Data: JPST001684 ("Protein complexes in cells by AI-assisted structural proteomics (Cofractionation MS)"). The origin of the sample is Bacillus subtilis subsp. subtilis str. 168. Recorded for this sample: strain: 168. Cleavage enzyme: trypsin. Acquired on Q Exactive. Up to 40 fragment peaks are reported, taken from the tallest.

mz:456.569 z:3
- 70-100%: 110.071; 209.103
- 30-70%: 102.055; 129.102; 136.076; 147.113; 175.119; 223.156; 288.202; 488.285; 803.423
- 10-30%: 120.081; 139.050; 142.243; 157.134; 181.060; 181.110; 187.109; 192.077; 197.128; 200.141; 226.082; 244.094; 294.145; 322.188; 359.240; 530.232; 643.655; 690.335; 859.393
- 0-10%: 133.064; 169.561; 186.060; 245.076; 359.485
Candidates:
1. ENIAHISDEALR 99%
Mods: none | Elemental formula: C57H94N18O21 | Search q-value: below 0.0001 | Source protein: Dihydrofolate synthase/folylpolyglutamate synthase (folC, Q05865) | Order not fixed by the main ion series: E1-N2, I3-H5, S7-D8
Ions assigned:
mz,ion
102.055,a1
110.071,immonium H
175.119,y1
181.110,AH-CO internal
209.103,AH internal
226.082,b2-H2O
244.094,b2
245.076,DE internal
288.202,y2
322.188,IAH internal
359.240,y3
488.285,y4
690.335,y6
803.423,y7